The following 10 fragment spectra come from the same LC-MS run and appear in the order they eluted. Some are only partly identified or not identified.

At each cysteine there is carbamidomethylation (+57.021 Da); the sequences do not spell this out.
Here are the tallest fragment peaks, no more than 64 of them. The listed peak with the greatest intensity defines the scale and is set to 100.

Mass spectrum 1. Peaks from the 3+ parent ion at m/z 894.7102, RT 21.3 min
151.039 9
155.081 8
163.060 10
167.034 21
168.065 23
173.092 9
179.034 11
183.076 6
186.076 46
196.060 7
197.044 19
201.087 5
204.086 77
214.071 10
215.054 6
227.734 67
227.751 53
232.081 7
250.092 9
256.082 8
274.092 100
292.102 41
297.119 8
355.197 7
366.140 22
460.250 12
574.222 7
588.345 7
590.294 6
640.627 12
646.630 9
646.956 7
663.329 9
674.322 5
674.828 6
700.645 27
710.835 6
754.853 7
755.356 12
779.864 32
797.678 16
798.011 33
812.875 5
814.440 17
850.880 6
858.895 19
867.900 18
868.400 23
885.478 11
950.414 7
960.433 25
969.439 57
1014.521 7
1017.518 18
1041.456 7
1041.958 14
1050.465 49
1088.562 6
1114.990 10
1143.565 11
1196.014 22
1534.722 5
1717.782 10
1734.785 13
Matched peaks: y4+ at 460.250; y5+ +K at 588.345; y7+ +PE at 814.440; y8+ +A at 885.478; y9+ +E at 1014.521; y10+ +E at 1143.565; y12++ +NY at 710.835; y13+ +N at 1534.722; b2+ +EA at 201.087; b2-H2O+ at 183.076; b3-H2O+ at 297.119; b5-H2O+ at 574.222; a2+ at 173.092; HexNAc-2H2O oxonium at 168.065; HexNAc-H2O oxonium at 186.076; HexNAc oxonium at 204.086; NeuAc-H2O oxonium at 274.092; NeuAc oxonium at 292.102; HexHexNAc oxonium at 366.140; Y1+++ at 646.630; Y0++ at 867.900; Y1++ at 969.439; Y0+ at 1734.785; int(PEK) at 355.197; Y0++ iso1 at 868.400
Peptide call: EANNYEEAPEKPTSR + O-linked sugar of composition HexNAc1Hex1NeuAc2 (+947.323 Da) (site open), 0.90

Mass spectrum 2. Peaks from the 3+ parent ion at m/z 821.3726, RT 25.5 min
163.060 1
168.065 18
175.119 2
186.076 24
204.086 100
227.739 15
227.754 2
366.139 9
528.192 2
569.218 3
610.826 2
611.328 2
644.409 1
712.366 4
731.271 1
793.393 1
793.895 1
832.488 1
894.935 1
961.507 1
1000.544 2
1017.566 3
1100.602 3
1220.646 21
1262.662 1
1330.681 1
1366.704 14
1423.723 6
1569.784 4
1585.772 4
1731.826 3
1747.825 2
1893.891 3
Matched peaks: y1+ +R at 175.119; y6+ at 644.409; y8+ +ST at 832.488; HexNAc-2H2O oxonium at 168.065; HexNAc-H2O oxonium at 186.076; HexNAc oxonium at 204.086; HexHexNAc oxonium at 366.139; Hex2HexNAc oxonium at 528.192; Y1++ at 610.826; Y2++ at 712.366; Y3++ at 793.393; Y0+ at 1017.566; Y1+ at 1220.646; Y1+Fuc+ at 1366.704; Y2+ at 1423.723; Y2+Fuc+ at 1569.784; Y3+ at 1585.772; Y4+ at 1747.825; Y1++ iso1 at 611.328; Y3++ iso1 at 793.895
Peptide call: AN(+1444.53)STGILSVR, 0.90
Formula: C98H168N18O54
Calculated monoisotopic mass: 2461.0953 Da
Explained intensity: 85%
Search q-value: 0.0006
Order not fixed by the main ion series: A1-N2, S3-T4, G5-V9

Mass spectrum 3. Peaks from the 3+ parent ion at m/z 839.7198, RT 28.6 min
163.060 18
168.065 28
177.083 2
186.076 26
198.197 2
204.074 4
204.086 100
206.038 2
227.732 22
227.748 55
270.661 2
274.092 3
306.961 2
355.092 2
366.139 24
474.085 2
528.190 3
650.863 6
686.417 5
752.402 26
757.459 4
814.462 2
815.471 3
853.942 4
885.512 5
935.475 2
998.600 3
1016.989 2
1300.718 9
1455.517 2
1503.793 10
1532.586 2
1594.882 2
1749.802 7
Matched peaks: y7+ at 686.417; y8+ +A at 757.459; y9+ +Q at 885.512; y10+ +I at 998.600; HexNAc-2H2O oxonium at 168.065; HexNAc-H2O oxonium at 186.076; HexNAc oxonium at 204.086; HexHexNAc oxonium at 366.139; Hex2HexNAc oxonium at 528.190; Y0++ at 650.863; Y1++ at 752.402; Y2++ at 853.942; Y0+ at 1300.718; Y1+ at 1503.793
Peptide call: N(+1216.42)STIQAANLAGLK, 0.90
Formula: C101H173N19O54
Calculated monoisotopic mass: 2516.1375 Da
Explained intensity: 65%
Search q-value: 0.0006
Order not fixed by the main ion series: N1-T3, A7-K13

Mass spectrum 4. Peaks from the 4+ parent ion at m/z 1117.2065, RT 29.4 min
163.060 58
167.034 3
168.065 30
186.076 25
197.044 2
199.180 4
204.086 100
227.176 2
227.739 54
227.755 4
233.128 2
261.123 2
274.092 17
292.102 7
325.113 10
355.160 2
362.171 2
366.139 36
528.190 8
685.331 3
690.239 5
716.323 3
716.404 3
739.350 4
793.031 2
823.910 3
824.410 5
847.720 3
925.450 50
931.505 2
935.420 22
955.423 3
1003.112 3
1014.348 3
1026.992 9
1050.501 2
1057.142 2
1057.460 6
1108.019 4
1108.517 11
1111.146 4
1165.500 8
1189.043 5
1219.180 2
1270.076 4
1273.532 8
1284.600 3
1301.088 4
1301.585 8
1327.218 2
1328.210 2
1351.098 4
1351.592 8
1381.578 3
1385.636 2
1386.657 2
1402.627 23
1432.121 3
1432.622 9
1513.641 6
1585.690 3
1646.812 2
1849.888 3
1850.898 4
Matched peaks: y6+ at 716.404; y9+ +SSC at 1050.501; y11+ +YA at 1284.600; y12+ +T at 1385.636; b2+ +IL at 227.176; y19-H2O++ at 1057.460; a2+ at 199.180; HexNAc-2H2O oxonium at 168.065; HexNAc-H2O oxonium at 186.076; HexNAc oxonium at 204.086; HexHexNAc oxonium at 366.139; Hex2HexNAc oxonium at 528.190; Y1+++ at 935.420; Y2+++ at 1003.112; Y3+++ at 1057.142; Y4+++ at 1111.146; Y0++ at 1301.088; Y1++ at 1402.627; Y0++ iso1 at 1301.585
Peptide call: ILDQACGTDNQTYASSCHLFATK carrying about 1865 Da of N-glycan of unsettled composition, 0.90

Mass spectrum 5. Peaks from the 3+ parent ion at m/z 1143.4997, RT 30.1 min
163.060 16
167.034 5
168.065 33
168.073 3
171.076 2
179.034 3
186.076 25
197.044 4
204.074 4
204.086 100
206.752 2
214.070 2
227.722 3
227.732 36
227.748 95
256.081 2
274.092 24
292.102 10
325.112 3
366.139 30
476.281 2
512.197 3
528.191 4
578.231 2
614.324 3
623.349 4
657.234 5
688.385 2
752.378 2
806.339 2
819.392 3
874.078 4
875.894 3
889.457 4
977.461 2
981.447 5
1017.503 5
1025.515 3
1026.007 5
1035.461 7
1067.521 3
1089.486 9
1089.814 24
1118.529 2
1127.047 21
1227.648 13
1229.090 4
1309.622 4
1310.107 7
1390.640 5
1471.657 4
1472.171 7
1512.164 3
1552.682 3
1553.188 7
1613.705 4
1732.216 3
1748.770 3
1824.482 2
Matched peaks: y4+ at 476.281; y5+ +F at 623.349; y7+ +HE at 889.457; y8+ +Q at 1017.503; y10+ +PI at 1227.648; y10++ at 614.324; b5-H2O+ at 578.231; b7-NH3+ at 806.339; HexNAc-2H2O oxonium at 168.065; HexNAc-H2O oxonium at 186.076; HexNAc oxonium at 204.086; HexHexNAc oxonium at 366.139; Hex2HexNAc oxonium at 528.191; Y2+++ at 819.392; Y5+++ at 981.447; Y0++ at 1025.515; Y1++ at 1127.047; Y3++ at 1309.622; Y4++ at 1390.640; Y5++ at 1471.657; Y5++ iso1 at 1472.171
Peptide call: HENNTNLPIQHEFSLTR carrying about 1378 Da of N-glycan of unsettled composition, 0.90

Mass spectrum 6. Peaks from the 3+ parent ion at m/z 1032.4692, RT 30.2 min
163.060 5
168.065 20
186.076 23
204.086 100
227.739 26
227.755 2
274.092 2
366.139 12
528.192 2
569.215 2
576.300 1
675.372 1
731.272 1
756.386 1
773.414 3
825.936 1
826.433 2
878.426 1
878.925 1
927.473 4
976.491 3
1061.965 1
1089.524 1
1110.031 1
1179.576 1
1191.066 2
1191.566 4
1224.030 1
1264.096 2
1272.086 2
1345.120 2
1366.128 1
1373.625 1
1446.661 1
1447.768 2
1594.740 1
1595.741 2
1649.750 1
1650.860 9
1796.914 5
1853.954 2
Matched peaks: none
Peptide call: none found

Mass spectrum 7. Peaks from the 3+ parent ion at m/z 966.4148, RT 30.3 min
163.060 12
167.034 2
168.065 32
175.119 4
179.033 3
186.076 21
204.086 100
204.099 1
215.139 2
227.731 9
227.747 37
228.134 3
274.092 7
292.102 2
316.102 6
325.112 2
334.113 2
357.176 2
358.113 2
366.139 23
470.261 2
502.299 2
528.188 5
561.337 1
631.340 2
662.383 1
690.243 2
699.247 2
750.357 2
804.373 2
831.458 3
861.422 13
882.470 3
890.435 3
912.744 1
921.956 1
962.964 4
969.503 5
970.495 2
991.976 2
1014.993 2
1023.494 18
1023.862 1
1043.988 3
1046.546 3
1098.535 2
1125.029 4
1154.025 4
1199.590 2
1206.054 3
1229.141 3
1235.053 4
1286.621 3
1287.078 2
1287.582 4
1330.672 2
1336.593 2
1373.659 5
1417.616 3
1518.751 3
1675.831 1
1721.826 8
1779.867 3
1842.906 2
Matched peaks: y1+ +R at 175.119; y4+ +VLD at 502.299; y5+ +E at 631.340; y7+ +SI at 831.458; y9+ +SQ at 1046.546; b2+ +VQ at 228.134; HexNAc-2H2O oxonium at 168.065; HexNAc-H2O oxonium at 186.076; HexNAc oxonium at 204.086; HexHexNAc oxonium at 366.139; Hex2HexNAc oxonium at 528.188; Y1++ at 861.422; Y2++ at 962.964; Y3++ at 1043.988; Y0+ at 1518.751; Y1+ at 1721.826
Peptide call: VQNMSQSIEVLDR plus an N-glycan near 1378 Da; its composition is open, 0.90

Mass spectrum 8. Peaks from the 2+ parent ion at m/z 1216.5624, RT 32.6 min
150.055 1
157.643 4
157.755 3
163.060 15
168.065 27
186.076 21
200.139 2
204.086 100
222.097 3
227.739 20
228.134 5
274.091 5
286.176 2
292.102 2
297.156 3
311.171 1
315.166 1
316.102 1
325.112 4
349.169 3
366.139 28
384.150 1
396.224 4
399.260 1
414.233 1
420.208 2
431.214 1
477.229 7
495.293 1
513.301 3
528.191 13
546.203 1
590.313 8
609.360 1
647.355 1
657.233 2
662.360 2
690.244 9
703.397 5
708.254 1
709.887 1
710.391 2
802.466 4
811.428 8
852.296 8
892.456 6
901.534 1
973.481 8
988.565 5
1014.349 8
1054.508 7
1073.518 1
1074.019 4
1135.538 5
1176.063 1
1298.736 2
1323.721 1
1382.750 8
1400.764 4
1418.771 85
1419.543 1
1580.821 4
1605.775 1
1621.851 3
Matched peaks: y3+ +SDK at 349.169; y4+ +A at 420.208; y5+ +G at 477.229; y6+ +L at 590.313; y7+ +I at 703.397; y8+ +V at 802.466; y9+ +V at 901.534; y10+ +S at 988.565; b2+ +NL at 228.134; b3+ +S at 315.166; b4+ +V at 414.233; b5+ +V at 513.301; b3-H2O+ at 297.156; b4-H2O+ at 396.224; b5-H2O+ at 495.293; b6-NH3+ at 609.360; a2+ at 200.139; HexNAc-2H2O oxonium at 168.065; HexNAc-H2O oxonium at 186.076; HexNAc oxonium at 204.086; HexHexNAc oxonium at 366.139; Hex2HexNAc oxonium at 528.191; Y1++ at 709.887; Y2++ at 811.428; Y3++ at 892.456; Y4++ at 973.481; Y5++ at 1054.508; Y1+ at 1418.771; Y2+ at 1621.851; int(SVV) at 286.176; int(LSVV) at 399.260
Peptide call: NLSVVILGASDK, glycosylated (about 1216 Da of glycan, composition uncertain), 0.90

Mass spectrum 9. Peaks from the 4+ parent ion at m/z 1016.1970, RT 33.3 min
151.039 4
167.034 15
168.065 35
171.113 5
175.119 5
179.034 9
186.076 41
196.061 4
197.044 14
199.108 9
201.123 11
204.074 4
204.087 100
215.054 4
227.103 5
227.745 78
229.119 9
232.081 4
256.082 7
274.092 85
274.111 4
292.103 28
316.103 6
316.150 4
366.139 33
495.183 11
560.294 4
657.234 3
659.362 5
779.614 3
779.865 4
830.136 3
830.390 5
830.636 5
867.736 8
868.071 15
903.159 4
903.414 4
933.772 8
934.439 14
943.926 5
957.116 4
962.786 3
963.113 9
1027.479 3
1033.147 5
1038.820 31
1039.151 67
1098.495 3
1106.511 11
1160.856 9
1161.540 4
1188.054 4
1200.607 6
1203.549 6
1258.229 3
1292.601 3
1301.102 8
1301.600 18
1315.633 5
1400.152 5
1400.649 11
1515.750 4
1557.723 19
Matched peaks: none
Peptide call: none found

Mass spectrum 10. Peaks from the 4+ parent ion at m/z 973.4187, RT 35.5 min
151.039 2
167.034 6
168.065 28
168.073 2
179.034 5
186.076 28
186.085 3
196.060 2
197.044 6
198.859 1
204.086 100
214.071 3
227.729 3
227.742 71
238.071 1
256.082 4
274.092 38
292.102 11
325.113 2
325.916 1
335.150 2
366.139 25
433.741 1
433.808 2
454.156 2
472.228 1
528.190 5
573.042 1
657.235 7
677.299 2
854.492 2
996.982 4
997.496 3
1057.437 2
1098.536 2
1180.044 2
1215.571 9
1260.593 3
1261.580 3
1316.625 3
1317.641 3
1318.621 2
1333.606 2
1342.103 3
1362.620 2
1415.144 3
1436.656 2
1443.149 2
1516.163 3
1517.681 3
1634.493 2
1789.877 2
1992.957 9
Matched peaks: y2+ +CR at 335.150; y5+ +NVE at 677.299; y10+ at 1215.571; y11+ +T at 1316.625; b9-NH3+ at 997.496; HexNAc-2H2O oxonium at 168.065; HexNAc-H2O oxonium at 186.076; HexNAc oxonium at 204.086; NeuAc-H2O oxonium at 274.092; NeuAc oxonium at 292.102; HexHexNAc oxonium at 366.139; Hex2HexNAc oxonium at 528.190; HexHexNAcNeuAc oxonium at 657.235; Y1++ at 996.982; Y2++ at 1098.536; Y4++ at 1260.593; Y0+ at 1789.877; Y1+ at 1992.957
Peptide call: FLNVTPNVEVNVECR carrying about 2101 Da of N-glycan of unsettled composition, 0.90

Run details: The protein sample was treated with trypsin for digestion. Tandem mass spectra were obtained by HCD.